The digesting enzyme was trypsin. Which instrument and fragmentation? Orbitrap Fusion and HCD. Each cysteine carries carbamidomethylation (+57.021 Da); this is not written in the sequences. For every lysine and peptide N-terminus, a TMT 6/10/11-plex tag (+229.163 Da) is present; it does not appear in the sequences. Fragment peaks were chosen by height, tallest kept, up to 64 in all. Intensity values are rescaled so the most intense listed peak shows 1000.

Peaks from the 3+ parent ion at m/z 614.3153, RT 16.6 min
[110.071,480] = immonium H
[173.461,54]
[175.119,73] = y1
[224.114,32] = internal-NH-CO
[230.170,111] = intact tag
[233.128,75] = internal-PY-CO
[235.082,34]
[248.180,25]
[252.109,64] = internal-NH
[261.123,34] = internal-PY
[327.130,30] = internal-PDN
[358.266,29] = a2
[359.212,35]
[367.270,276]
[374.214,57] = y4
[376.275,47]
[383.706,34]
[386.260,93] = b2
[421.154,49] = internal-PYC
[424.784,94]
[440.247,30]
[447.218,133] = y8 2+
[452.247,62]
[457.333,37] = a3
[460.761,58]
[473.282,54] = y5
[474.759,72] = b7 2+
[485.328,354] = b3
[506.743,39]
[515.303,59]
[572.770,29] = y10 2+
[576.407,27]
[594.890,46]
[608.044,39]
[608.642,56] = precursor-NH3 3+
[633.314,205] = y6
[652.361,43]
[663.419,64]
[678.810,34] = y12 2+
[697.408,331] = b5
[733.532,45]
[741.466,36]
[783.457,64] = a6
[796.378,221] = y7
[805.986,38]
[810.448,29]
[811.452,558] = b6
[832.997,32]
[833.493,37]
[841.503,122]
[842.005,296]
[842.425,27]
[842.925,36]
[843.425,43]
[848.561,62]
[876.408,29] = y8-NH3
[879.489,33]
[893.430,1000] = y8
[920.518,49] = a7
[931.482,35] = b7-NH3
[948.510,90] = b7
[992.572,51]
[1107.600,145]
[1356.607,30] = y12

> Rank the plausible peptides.
* GVVPDNHPYCVGAAR [very strong, 99%]